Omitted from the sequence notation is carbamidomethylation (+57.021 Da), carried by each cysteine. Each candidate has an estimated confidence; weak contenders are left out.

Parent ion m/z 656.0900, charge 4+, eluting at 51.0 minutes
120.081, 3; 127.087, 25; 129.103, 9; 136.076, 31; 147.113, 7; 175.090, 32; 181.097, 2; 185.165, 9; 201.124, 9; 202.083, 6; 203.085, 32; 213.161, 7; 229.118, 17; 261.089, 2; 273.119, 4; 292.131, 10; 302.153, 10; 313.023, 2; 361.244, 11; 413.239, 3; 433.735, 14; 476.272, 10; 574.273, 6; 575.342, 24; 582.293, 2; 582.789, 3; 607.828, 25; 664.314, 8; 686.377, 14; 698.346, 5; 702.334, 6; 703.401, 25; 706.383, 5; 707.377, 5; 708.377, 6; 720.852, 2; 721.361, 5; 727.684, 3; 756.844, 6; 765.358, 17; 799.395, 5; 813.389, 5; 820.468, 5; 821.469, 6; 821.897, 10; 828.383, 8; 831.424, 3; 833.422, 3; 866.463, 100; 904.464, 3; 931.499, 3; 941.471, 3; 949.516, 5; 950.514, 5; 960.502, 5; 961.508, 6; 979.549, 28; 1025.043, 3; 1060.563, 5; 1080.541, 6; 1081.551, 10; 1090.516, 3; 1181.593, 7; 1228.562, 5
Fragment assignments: 866.463 y7+ | 203.085 b2+ | 175.090 a2+ | 136.076 imm(Y) | 979.549 y8+ | 703.401 y6+ | 575.342 y5+ | 765.358 b14++ | 229.118 internal LD | 686.377 y6-NH3+ | 433.735 y7++ | 361.244 y3+ | 476.272 y4+ | 292.131 internal YQ | 821.897 b15++ | 302.153 b3+ | 129.103 y1-H2O+ | 201.124 internal LD-CO | 147.113 y1+ | 202.083 internal SN | 756.844 b14-NH3++ | 702.334 b7+ | 574.273 b6+ | 960.502 y16++ | 813.389 b15-NH3++ | 273.119 internal SNA
Peptide: AMVSNAQLDNEKNNLIYQVDTLK
Probability: 99%
Alternatives: nothing close
Molecular formula: C112H185N31O39S
Calculated monoisotopic mass: 2620.3167 Da
Error: +5.4 ppm
Cleavages seen: 12 of 22
From protein: Leucine-rich repeat flightless-interacting protein 2 (LRRFIP2, Q9Y608)
Position in protein: 382-404
Taxon: Homo sapiens
Observed mass: 2620.331 Da

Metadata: The sample was sourced from Homo sapiens. For digestion, trypsin was used. The method of fragmentation was HCD.